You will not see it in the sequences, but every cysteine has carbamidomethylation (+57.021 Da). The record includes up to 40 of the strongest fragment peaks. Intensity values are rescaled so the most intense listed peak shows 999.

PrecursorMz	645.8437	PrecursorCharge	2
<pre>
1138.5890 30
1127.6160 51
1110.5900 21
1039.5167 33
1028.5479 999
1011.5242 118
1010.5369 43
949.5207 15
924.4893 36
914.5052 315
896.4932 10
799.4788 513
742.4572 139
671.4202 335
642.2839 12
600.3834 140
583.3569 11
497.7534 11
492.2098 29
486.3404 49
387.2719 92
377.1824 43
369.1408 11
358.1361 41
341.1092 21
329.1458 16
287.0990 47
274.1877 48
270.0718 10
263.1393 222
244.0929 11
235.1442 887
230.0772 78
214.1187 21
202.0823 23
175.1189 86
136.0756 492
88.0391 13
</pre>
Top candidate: YVNDGAANVLVR
Reliability: high, 99%
Mods: none | Calculated mass: 1289.6728 Da | Cleavages seen: 11 of 11 | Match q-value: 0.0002 | From protein: Lipoprotein (D2S45_12470, A0A3R8G458) | Location: 143-154 | Species: Prevotella intermedia | Measured neutral mass: 1289.673 Da | Cleavage: one end was not made by the enzyme | Residues whose order the peaks leave open: none
Ions assigned:
1028.5479	y10
235.1442	a2
799.4788	y8
136.0756	immonium Y
671.4202	y6
914.5052	y9
263.1393	b2
600.3834	y5
742.4572	y7
1011.5242	y10-NH3
387.2719	y3
175.1189	y1
230.0772	internal-ND
1127.6160	y11
486.3404	y4
274.1877	y2
287.0990	internal-NDG
1010.5369	y10-H2O
377.1824	b3
358.1361	internal-NDGA
492.2098	b4
202.0823	internal-ND-CO
214.1187	internal-VN
1110.5900	y11-NH3
329.1458	internal-VND
88.0391	immonium D
244.0929	internal-DGA
583.3569	y5-NH3
896.4932	y9-H2O

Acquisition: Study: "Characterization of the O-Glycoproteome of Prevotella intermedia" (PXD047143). The material is from Prevotella intermedia ATCC 25611 = DSM 20706. The sample: strain: ATCC 25611. Enzyme: trypsin. These spectra were measured on Orbitrap Fusion Lumos.